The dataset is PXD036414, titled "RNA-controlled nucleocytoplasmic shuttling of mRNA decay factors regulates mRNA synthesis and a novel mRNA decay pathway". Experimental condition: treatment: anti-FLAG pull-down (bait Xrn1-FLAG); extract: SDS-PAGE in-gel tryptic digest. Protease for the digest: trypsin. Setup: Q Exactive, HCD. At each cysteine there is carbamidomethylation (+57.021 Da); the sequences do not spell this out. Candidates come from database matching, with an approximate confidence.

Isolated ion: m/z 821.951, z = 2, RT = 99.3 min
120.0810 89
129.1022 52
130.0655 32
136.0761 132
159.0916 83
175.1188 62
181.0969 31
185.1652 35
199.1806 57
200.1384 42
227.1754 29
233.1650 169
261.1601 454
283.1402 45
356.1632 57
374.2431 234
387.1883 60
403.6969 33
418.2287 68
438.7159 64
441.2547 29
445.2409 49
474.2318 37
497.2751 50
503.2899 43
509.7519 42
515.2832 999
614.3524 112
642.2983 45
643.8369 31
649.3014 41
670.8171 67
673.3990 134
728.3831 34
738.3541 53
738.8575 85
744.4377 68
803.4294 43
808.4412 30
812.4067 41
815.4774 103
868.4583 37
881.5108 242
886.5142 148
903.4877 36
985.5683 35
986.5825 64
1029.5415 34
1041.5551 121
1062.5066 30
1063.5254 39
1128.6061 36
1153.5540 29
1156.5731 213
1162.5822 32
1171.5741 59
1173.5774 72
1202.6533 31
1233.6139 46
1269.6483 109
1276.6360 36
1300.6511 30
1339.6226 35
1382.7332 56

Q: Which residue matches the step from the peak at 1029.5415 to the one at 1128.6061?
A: The separation is 99.0646, consistent with valine (V) at residue mass 99.0684.

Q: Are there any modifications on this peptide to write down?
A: No, none to report.

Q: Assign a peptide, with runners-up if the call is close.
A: IFLIDCPGIVPPSSK, confident, 99%

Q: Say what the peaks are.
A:
imm. F 120.0810
y1-H2O 129.1022
int LI-CO 199.1806
int LI 227.1754
a2 233.1650
b2 261.1601
b3 374.2431
y4 418.2287
y9^2+ 441.2547
y5-H2O 497.2751
y5 515.2832
y6 614.3524
y9 881.5108
b9 1029.5415
y10 1041.5551
b10 1128.6061
y11 1156.5731
y12 1269.6483
y13 1382.7332
Likely also present: KIADEFVSDGVANEVAAAGINTIR/3 at m/z 820.76, with y1 175.1188, y4 503.2899, y6 673.3990, y7 744.4377, b7 803.4294, y8 815.4774, y9 886.5142, b10 1062.5066